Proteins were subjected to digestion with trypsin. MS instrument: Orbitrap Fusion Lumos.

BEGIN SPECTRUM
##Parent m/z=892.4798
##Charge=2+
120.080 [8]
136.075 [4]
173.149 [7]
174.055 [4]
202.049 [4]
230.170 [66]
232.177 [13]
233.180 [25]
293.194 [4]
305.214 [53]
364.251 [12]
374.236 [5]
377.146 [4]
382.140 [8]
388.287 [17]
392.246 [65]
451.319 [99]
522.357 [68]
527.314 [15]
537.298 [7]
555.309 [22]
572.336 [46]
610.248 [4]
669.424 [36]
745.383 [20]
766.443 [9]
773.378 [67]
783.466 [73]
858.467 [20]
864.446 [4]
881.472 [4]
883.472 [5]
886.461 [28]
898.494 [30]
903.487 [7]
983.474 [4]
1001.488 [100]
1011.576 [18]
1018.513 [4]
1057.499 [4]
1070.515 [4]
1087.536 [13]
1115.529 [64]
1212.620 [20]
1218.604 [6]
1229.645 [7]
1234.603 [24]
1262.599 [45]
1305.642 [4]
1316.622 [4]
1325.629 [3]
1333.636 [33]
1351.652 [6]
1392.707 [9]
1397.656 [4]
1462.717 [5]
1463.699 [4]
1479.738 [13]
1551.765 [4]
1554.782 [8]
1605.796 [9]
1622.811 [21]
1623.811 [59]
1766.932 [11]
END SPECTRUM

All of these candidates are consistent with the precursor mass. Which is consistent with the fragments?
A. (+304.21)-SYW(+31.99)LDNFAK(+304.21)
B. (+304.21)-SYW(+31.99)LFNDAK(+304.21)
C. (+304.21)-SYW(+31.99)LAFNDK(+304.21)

A ((+304.21)-SYW(+31.99)LDNFAK(+304.21)). In terms of matched b and y ions, the counts are 16 for A, 12 for B and 11 for C.

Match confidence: 0.90
Fragment ions: 120.080 imm. F, 136.075 imm. Y, 305.214 cleaved tag, 364.251 a1, 377.146 int(DNF), 382.140 int(YW(+31.99)), 392.246 b1, 451.319 y1, 522.357 y2, 527.314 a2, 537.298 b2-H2O, 555.309 b2, 610.248 int(YW(+31.99)LD), 669.424 y3, 745.383 a3, 766.443 y4-NH3, 773.378 b3, 783.466 y4, 858.467 a4, 881.472 y5-NH3, 883.472 p-H2O++, 886.461 b4, 898.494 y5, 983.474 b5-H2O, 1001.488 b5, 1011.576 y6, 1087.536 a6, 1115.529 b6, 1212.620 y7-NH3, 1229.645 y7, 1234.603 a7, 1262.599 b7, 1305.642 a8, 1333.636 b8, 1392.707 y8